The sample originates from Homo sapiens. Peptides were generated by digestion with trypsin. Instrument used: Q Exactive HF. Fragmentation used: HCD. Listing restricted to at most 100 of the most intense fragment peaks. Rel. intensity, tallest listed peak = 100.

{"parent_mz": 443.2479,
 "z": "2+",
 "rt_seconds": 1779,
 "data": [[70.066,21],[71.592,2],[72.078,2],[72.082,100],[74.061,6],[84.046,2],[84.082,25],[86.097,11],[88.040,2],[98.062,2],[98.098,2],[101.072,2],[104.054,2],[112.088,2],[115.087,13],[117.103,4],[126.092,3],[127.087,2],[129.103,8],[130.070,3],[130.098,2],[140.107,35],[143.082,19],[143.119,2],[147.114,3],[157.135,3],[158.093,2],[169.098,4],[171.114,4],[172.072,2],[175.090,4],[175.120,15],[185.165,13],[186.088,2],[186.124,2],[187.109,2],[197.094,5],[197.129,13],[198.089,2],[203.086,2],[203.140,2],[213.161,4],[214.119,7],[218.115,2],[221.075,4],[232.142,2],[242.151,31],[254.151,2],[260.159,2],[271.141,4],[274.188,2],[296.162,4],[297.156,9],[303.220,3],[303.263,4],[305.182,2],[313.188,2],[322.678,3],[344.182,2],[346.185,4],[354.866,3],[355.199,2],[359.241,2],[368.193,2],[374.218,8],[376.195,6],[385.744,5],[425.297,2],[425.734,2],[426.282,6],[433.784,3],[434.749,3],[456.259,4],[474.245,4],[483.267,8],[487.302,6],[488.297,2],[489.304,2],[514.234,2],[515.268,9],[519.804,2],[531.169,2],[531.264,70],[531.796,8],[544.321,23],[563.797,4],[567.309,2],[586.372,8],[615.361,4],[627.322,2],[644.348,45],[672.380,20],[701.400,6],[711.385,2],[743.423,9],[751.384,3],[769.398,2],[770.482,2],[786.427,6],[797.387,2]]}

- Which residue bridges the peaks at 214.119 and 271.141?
  gap=57.022; residue=glycine (G); residue mass=57.021

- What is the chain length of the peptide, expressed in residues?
  It contains 9 residues.

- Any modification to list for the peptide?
  No, there is none to report.

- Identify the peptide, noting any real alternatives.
  VNGAGLAQR
Certainty: very high
Competing matches: none found

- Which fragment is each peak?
  imm(V)	72.08
imm(Q-NH3)	84.05
imm(L/I)	86.10
imm(Q)	101.07
imm(R-NH3)	112.09
y1-NH3+	158.09
y1+	175.12
int(GAG)	186.09
a2+	186.12
b2-NH3+	197.09
b2+	214.12
int(AGL)	242.15
b3+	271.14
int(LAQ)	313.19
y3+	374.22
y4+	487.30
y5+	544.32
y6+	615.36
y7+	672.38
b8+	711.39
y8-NH3+	769.40
y8+	786.43